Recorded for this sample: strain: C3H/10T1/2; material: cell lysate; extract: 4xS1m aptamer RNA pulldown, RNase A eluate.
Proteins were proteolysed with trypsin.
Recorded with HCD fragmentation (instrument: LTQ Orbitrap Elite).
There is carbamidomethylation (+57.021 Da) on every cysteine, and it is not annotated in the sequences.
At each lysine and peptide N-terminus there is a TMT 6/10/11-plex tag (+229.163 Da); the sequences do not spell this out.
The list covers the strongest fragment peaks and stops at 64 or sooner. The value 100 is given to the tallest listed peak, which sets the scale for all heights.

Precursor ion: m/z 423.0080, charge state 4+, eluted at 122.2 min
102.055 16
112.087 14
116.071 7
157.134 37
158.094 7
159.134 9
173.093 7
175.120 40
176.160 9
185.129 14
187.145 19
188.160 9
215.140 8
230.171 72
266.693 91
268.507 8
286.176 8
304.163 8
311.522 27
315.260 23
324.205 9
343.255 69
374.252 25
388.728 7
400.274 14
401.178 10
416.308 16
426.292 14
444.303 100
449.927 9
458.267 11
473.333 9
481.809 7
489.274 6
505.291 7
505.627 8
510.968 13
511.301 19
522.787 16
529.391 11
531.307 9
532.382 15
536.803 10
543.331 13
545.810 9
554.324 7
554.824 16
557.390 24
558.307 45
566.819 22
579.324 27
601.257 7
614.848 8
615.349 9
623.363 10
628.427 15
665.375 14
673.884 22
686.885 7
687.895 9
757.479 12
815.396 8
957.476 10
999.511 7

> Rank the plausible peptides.
LTIAEERDKR, firm

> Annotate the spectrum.
| m/z | ion |
|---|---|
| 102.055 | imm. E |
| 112.087 | imm. R-NH3 |
| 157.134 | IA-CO internal |
| 158.094 | y1-NH3 |
| 175.120 | y1 |
| 185.129 | IA internal |
| 187.145 | TI-CO internal |
| 215.140 | TI internal |
| 230.171 | tag ion |
| 266.693 | y2^2 |
| 268.507 | y4^3 |
| 286.176 | TIA internal |
| 311.522 | y5^3 |
| 315.260 | a1 |
| 324.205 | y3^2 |
| 343.255 | b1 |
| 401.178 | ERD internal |
| 416.308 | a2 |
| 426.292 | b2-H2O |
| 444.303 | b2 |
| 458.267 | y5-NH3^2 |
| 522.787 | y6-NH3^2 |
| 529.391 | a3 |
| 532.382 | y2 |
| 557.390 | b3 |
| 558.307 | y7-NH3^2 |
| 566.819 | y7^2 |
| 579.324 | b8^2 |
| 614.848 | y8-NH3^2 |
| 615.349 | y8-NH3^2 M+1 |
| 623.363 | y8^2 |
| 628.427 | b4 |
| 665.375 | y9-NH3^2 |
| 673.884 | y9^2 |

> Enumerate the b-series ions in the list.
b1, b2, b3, b4 and b8.

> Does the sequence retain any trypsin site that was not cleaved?
The count is 2, after R7 and K9.

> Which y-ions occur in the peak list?
y1, y2, y3, y4, y5, y7, y8 and y9.

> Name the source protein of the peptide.
Small ribosomal subunit protein eS4 (Rps4x, P62702), residues 246 to 255; it is shared, with other genes numbering 1.